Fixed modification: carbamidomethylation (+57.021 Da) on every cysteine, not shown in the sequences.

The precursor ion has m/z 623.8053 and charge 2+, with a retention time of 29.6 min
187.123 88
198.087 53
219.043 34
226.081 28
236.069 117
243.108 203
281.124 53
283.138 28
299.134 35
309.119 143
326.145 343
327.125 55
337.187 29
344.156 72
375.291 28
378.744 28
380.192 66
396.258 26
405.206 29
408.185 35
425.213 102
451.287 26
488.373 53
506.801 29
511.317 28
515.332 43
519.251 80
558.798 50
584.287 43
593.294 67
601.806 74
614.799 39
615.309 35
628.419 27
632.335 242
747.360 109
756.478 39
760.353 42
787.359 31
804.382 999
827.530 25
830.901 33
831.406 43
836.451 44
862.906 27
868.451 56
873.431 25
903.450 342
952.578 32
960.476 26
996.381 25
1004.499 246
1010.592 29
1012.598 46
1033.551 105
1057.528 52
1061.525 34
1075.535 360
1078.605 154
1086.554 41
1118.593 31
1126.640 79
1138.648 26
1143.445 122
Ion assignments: [(405.206, "y3"), (519.251, "y4"), (632.335, "y5"), (747.360, "y6"), (804.382, "y7"), (903.450, "y8"), (1004.499, "y9"), (1075.535, "y10"), (243.108, "b2"), (344.156, "b3"), (615.309, "y5-17"), (787.359, "y7-17"), (1057.528, "y10-18"), (226.081, "b2-17"), (326.145, "b3-18"), (327.125, "b3-17"), (425.213, "b4-18"), (614.799, "prec-18(2+)")]
Candidate: (+43.01)-QATVGDINTER (0.99)
Intensity explained: 60%
Species: Homo sapiens
Observed mass: 1245.596 Da

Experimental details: Derived from Homo sapiens. Recorded for this sample: strain: BT-474; material: cultured breast cancer cells; extract: full proteome, hydrophilic strong anion exchange fractionation; fraction: 8. Peptides were generated by digestion with trypsin. How were the ions fragmented? By HCD.